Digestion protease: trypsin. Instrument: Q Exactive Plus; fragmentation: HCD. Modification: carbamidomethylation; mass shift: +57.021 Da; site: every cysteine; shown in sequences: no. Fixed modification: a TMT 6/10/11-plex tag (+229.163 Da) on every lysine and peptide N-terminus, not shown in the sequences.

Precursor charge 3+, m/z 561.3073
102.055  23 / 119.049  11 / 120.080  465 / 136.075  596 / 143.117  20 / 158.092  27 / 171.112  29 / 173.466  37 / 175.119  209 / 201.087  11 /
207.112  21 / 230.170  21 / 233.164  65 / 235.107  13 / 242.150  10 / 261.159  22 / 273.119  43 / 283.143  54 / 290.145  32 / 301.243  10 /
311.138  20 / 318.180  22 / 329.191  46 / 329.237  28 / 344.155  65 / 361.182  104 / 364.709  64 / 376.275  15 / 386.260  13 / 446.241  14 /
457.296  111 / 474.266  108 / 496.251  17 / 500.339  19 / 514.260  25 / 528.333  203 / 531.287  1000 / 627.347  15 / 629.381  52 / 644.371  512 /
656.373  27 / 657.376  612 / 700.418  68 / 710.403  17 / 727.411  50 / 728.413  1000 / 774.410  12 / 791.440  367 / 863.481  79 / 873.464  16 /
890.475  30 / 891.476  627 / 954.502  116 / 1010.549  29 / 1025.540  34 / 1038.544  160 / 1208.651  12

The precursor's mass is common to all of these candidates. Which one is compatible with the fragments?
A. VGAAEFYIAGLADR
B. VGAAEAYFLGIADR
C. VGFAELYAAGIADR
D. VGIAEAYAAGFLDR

VGAAEAYFLGIADR (B). Ion matches (b and y): 12 for A, 18 for B, 8 for C and 4 for D.

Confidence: 99%
Labelled peaks:
102.055  immonium E
120.080  immonium F
136.075  immonium Y
143.117  int. LG-CO
158.092  y1-NH3
171.112  int. LG
175.119  y1
201.087  int. AE
207.112  int. AY-CO
230.170  intact tag
233.164  int. FL-CO
235.107  int. AY
242.150  int. GIA
261.159  int. FL
273.119  y2-NH3
283.143  int. YF-CO
290.145  y2
301.243  a1
311.138  int. YF
318.180  int. FLG
329.237  b1
344.155  y3-NH3
361.182  y3
386.260  b2
457.296  b3
474.266  y4
500.339  a4
514.260  y5-NH3
528.333  b4
531.287  y5
627.347  y6-NH3
629.381  a5
644.371  y6
657.376  b5
700.418  a6
710.403  b6-H2O
728.413  b6
774.410  y7-NH3
791.440  y7
863.481  a7
873.464  b7-H2O
891.476  b7
954.502  y8
1010.549  a8
1025.540  y9
1038.544  b8
1208.651  b10